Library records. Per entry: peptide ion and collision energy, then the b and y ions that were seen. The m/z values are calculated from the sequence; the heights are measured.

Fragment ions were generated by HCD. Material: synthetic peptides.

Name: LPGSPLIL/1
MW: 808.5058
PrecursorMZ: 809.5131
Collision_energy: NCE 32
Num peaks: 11
211.144 100 b_2
245.186 28 y_2
268.166 7 b_3
355.198 52 b_4
358.270 3 y_3
452.250 58 b_5
455.323 59 y_4
542.355 4 y_5
565.334 87 b_6
678.419 35 b_7
696.429 35 y_7

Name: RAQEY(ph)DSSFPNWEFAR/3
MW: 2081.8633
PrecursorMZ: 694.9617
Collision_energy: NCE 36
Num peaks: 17
175.119 24 y_1
228.146 5 b_2
246.156 4 y_2
356.204 12 b_3
364.642 4 b_5(2+)
393.224 21 y_3
460.225 25 y_7(2+)
485.247 15 b_4
522.267 18 y_4
708.346 32 y_5
728.276 4 b_5
822.389 47 y_6
843.303 35 b_6
919.442 100 y_7
930.335 13 b_7
1017.367 11 b_8
1164.436 11 b_9

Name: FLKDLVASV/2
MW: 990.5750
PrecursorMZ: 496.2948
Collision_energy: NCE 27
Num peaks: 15
118.086 25 y_1
205.118 100 y_2
261.160 11 b_2
276.155 14 y_3
358.721 2 b_6(2+)
375.224 2 y_4
394.239 5 b_7(2+)
437.755 6 b_8(2+)
504.282 5 b_4
617.366 13 b_5
716.434 41 b_6
731.430 26 y_7
787.471 61 b_7
844.514 6 y_8
874.503 20 b_8

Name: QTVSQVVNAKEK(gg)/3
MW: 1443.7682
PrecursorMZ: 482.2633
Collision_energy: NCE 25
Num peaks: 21
230.114 5 b_2
261.156 4 y_1
295.169 2 y_4(2+)
329.182 3 b_3
352.190 8 y_5(2+)
390.198 5 y_2
401.725 11 y_6(2+)
416.214 3 b_4
451.259 5 y_7(2+)
515.288 4 y_8(2+)
518.293 15 y_3
544.273 28 b_5
558.804 9 y_9(2+)
589.330 25 y_4
592.817 2 b_11(2+)
643.341 33 b_6
658.862 1 y_11(2+)
703.373 100 y_5
742.409 1 b_7
802.442 27 y_6
901.510 6 y_7

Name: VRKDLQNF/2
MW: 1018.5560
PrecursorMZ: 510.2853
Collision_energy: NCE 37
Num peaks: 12
166.086 72 y_1
250.153 3 b_4(2+)
256.177 19 b_2
280.129 21 y_2
306.695 14 b_5(2+)
370.724 17 b_6(2+)
384.272 10 b_3
427.746 10 b_7(2+)
499.299 88 b_4
612.383 40 b_5
740.441 100 b_6
854.484 21 b_7

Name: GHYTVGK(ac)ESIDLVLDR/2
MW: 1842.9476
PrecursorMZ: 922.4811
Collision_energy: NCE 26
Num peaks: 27
175.119 13 y_1
195.088 60 b_2
290.146 7 y_2
358.151 41 b_3
403.230 14 y_3
459.199 24 b_4
502.298 10 y_4
558.267 20 b_5
615.289 8 b_6
615.382 17 y_5
730.409 12 y_6
785.394 18 b_7
825.441 12 y_14(2+)
843.493 8 y_7
893.970 11 y_15(2+)
914.437 15 b_8
930.525 26 y_8
1001.469 4 b_9
1059.568 31 y_9
1114.553 4 b_10
1286.695 100 y_11
1342.664 7 b_12
1385.763 33 y_12
1441.732 10 b_13
1486.811 51 y_13
1649.875 32 y_14
1669.843 2 b_15